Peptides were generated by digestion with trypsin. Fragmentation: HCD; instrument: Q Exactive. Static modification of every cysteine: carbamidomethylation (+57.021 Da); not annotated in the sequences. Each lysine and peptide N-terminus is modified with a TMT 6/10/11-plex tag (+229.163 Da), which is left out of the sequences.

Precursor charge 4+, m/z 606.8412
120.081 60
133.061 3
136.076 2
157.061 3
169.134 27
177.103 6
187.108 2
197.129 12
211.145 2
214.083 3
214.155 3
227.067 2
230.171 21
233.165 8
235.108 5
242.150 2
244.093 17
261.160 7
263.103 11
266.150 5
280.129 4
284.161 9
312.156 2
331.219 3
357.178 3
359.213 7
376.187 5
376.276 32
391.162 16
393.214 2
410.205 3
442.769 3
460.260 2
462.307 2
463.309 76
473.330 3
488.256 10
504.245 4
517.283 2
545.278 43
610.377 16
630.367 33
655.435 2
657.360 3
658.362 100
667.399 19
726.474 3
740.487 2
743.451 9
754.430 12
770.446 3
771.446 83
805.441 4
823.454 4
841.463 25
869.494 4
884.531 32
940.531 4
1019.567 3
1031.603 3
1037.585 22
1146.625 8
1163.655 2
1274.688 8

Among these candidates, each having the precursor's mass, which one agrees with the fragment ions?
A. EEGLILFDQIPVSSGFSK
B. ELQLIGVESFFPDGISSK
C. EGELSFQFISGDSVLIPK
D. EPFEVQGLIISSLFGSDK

Selected: A, EEGLILFDQIPVSSGFSK. Number of matched b and y ions: 17 for A, 4 for B, 6 for C and 2 for D.

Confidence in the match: high
Fragment matches: b4 658.362, b5 771.446, y2 463.309, immonium F 120.081, b3 545.278, a4 630.367, y1 376.276, b6 884.531, int PV-CO 169.134, y6 841.463, y8 1037.585, intact tag 230.171, y4 667.399, int DQ 244.093, y3 610.377, int FDQ 391.162, int PV 197.129, y5 754.430, int FD 263.103, b2 488.256, a5 743.451, int PVS 284.161, b8 1146.625, b9 1274.688, int LF-CO 233.165, b1 359.213, int LF 261.160, int FS 235.108, int LFD 376.187, int PVS-H2O 266.150, int LFDQ 504.245, y7 940.531, y6-H2O 823.454, int DQI 357.178, b7 1031.603, y8-H2O 1019.567, int QI-CO 214.155, a1 331.219, int VS 187.108, a2 460.260, a3 517.283, int QI 242.150, int IP 211.145